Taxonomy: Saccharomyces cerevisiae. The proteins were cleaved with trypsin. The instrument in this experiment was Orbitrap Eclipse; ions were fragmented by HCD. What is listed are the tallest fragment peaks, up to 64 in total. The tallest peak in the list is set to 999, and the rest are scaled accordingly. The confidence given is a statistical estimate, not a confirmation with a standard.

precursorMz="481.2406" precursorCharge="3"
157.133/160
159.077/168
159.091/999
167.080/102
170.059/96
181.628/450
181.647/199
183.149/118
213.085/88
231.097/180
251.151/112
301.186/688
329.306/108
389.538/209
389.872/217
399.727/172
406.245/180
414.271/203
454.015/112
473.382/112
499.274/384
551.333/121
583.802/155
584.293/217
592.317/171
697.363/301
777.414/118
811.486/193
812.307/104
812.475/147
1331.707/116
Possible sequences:
* EEWGEFLHLPGK [99%]
Monoisotopic mass: 1440.7038 Da
Precursor error: -2.6 ppm
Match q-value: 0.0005
Protein's organism: Saccharomyces cerevisiae
Peak annotations:
157.133/160 [unassigned]
159.077/168 [unassigned]
159.091/999 [immonium W]
167.080/102 [unassigned]
170.059/96 [unassigned]
181.628/450 [unassigned]
181.647/199 [unassigned]
183.149/118 [unassigned]
213.085/88 [unassigned]
231.097/180 [a2]
251.151/112 [internal LH]
301.186/688 [y3]
329.306/108 [unassigned]
389.538/209 [unassigned]
389.872/217 [unassigned]
399.727/172 [unassigned]
406.245/180 [y7(2+)]
414.271/203 [y4]
454.015/112 [unassigned]
473.382/112 [unassigned]
499.274/384 [y9(2+)]
551.333/121 [y5]
583.802/155 [y10-NH3(2+)]
584.293/217 [unassigned]
592.317/171 [y10(2+)]
697.363/301 [unassigned]
777.414/118 [unassigned]
811.486/193 [y7]
812.307/104 [unassigned]
812.475/147 [unassigned]
1331.707/116 [unassigned]